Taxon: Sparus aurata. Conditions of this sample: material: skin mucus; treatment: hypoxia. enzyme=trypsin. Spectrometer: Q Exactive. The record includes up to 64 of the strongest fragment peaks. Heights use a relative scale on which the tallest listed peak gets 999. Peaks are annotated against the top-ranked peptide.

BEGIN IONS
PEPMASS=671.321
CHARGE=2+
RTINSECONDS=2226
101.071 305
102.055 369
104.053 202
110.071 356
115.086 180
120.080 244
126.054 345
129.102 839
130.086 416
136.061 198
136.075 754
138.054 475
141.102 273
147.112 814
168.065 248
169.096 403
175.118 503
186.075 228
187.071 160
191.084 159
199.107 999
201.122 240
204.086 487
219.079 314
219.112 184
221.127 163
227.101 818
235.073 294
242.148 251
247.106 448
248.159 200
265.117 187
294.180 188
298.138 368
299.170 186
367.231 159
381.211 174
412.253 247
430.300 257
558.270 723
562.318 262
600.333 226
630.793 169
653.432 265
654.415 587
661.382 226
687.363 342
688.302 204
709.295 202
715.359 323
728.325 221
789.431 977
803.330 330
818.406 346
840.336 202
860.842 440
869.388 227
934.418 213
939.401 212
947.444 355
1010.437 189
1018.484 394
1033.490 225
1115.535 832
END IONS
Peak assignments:
  102.055 E immonium
  104.053 M immonium
  129.102 y1-18
  130.086 y1-17
  147.112 y1
  199.107 a2
  201.122 y2-17
  227.101 b2
  298.138 internal EPA
  558.270 y11^2
  600.333 y6
  687.363 y7
  818.406 y8
  947.444 y9
  1018.484 y10
  1115.535 y11
Interpretation: PEPAEMSGPEVAK, 99%
Mods: none | Calculated monoisotopic mass: 1340.6282 Da | Bonds covered: 7 of 12 | From protein: Poly(A) binding protein interacting protein 2B (PAIP2B, A0A671TXR7) | Residues: 2-14 | Protein's organism: Sparus aurata | Order not fixed by the main ion series: P1-E2, G8-A12